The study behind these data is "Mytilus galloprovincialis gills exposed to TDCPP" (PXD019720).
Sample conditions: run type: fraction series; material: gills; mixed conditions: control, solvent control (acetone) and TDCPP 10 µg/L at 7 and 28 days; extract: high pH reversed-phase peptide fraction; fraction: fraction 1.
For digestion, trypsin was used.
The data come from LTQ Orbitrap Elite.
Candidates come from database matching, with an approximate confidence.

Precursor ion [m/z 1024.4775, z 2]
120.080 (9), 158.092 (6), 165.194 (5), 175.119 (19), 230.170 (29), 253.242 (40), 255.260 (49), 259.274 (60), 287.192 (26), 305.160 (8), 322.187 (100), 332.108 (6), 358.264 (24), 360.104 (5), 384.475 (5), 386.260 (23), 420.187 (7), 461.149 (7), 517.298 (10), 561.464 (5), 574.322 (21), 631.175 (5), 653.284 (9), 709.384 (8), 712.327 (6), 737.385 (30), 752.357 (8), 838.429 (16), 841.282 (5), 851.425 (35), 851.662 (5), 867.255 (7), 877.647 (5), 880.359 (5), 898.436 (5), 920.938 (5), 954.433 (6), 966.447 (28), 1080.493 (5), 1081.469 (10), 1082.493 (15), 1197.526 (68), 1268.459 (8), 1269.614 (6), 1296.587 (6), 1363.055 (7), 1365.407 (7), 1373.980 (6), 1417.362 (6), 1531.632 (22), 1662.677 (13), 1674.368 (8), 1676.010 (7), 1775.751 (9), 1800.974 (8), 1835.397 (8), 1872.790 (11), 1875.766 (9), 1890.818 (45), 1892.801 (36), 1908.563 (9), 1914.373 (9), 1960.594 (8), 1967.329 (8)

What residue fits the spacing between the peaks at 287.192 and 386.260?
Here the gap is 99.068, a match for valine (V) with its residue mass of 99.068.

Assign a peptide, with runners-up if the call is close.
[TMT6plex]-GVMGYTEDDVVSEDFR - near certain, 99%

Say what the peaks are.
imm. F at 120.080, y1-NH3 at 158.092, y1 at 175.119, tag ion at 230.170, b1 at 287.192, y2-NH3 at 305.160, y2 at 322.187, internal SED at 332.108, a2 at 358.264, internal EDD at 360.104, b2 at 386.260, y3-NH3 at 420.187, internal TEDD at 461.149, b3 at 517.298, b4 at 574.322, y5 at 653.284, a5 at 709.384, b5 at 737.385, y6 at 752.357, b6 at 838.429, y7 at 851.425, y8 at 966.447, y9 at 1081.469, b8 at 1082.493, b9 at 1197.526, b10 at 1296.587, y13 at 1531.632, y14 at 1662.677

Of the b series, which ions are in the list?
b1, b2, b3, b4, b5, b6, b8, b9 and b10.